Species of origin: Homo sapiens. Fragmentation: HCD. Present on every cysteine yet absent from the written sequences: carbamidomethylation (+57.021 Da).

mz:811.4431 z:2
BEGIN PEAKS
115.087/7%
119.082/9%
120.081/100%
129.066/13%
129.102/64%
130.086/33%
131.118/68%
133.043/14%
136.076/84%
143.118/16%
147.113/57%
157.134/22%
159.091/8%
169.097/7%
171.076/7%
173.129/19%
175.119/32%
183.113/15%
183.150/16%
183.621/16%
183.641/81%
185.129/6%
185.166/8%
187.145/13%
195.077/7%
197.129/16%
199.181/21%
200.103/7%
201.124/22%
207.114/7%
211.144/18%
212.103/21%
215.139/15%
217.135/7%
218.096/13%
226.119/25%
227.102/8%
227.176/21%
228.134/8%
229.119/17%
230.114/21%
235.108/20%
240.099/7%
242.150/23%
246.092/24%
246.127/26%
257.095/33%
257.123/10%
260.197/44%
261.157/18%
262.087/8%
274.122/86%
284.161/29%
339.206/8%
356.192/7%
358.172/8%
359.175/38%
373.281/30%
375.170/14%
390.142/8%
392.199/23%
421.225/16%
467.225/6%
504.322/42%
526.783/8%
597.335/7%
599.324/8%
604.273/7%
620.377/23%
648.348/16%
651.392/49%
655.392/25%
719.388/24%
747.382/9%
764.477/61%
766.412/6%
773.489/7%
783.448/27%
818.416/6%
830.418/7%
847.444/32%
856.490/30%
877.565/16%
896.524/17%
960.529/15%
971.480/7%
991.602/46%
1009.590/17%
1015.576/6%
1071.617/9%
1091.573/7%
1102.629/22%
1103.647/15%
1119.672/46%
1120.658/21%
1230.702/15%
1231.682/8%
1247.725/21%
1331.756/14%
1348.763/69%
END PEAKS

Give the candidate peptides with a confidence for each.
ICTQQNILFMLLK, 0.99

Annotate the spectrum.
imm F	120.081
y1-H2O	129.102
y1-NH3	130.086
imm C(cam)	133.043
y1	147.113
a2	246.127
y2	260.197
b2	274.122
int QNI	356.192
int TQQ	358.172
y3	373.281
b3	375.170
int CTQ	390.142
int LFM	392.199
y4	504.322
y5	651.392
y6	764.477
y7	877.565
y8	991.602
y9-NH3	1102.629
y9	1119.672
y10-NH3	1230.702
y10	1247.725
y11-NH3	1331.756
y11	1348.763

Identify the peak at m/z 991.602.
The peak at m/z 991.602 is assigned to y8, which represents the last 8 residues (NILFMLLK), charge 1+.

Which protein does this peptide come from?
Calcium-binding protein 39 (CAB39, Q9Y376), residues 120 to 132.

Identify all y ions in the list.
y1, y2, y3, y4, y5, y6, y7, y8, y9, y10 and y11.

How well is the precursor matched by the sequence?
The theoretical value, m/z 811.4439, yields a relative error of -0.9 ppm.